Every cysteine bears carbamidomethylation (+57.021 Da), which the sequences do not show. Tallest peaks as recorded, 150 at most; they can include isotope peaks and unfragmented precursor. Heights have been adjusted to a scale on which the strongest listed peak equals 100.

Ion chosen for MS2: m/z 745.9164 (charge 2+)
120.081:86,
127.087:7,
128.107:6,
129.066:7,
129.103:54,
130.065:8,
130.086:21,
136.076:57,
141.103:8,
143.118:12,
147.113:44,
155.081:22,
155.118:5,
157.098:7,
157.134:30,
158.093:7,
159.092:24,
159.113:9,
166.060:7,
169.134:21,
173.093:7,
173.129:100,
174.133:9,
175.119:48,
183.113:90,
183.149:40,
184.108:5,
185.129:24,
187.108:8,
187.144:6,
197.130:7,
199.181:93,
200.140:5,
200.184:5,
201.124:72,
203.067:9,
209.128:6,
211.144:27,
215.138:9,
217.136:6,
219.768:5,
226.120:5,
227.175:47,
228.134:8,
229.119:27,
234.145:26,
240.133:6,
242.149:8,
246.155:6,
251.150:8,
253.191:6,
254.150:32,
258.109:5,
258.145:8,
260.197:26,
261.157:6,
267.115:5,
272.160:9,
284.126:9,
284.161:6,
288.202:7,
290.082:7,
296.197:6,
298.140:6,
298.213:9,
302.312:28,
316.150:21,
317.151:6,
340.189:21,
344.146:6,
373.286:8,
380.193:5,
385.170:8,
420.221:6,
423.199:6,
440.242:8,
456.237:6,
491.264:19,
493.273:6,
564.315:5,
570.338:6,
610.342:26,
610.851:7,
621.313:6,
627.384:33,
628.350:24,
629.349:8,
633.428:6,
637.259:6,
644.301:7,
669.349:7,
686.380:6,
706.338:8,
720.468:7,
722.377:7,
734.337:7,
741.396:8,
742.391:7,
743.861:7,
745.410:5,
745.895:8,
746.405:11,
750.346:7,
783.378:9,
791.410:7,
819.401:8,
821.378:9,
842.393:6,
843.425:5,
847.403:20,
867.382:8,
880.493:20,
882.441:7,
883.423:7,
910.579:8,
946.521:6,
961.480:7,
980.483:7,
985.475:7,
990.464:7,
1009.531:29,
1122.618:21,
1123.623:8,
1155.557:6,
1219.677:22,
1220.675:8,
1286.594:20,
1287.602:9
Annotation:
147.11	y1 +K
260.20	y2 +L
373.29	y3 +L
633.43	y5 +FL
720.47	y6 +S
880.49	y7 +C
1009.53	y8 +E
1122.62	y9 +L
1219.68	y10 +P
610.34	y10++
201.12	b2 +VT
272.16	b3 +A
129.10	y1-H2O
130.09	y1-NH3
183.11	b2-H2O
254.15	b3-H2O
173.13	a2
340.19	int. PLE
120.08	imm. F
174.13	a2 iso1
1123.62	y9 iso1
1220.68	y10 iso1
Best match: VTAPLECSFLLLK
Reliability: high, 99%
Precursor mass error: -2.1 ppm; Bonds covered: 10 of 12; Taxon: Mus musculus; Order taken from the database: V1-T2, F9-L10

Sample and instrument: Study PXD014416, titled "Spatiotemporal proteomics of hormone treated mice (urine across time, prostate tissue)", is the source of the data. Sample source (organism): Mus musculus. Sample conditions: material: prostate; treatment: untreated; time: 8 weeks. Proteins were cut into peptides with trypsin. The measurements used Q Exactive as the mass spectrometer and HCD for fragmentation.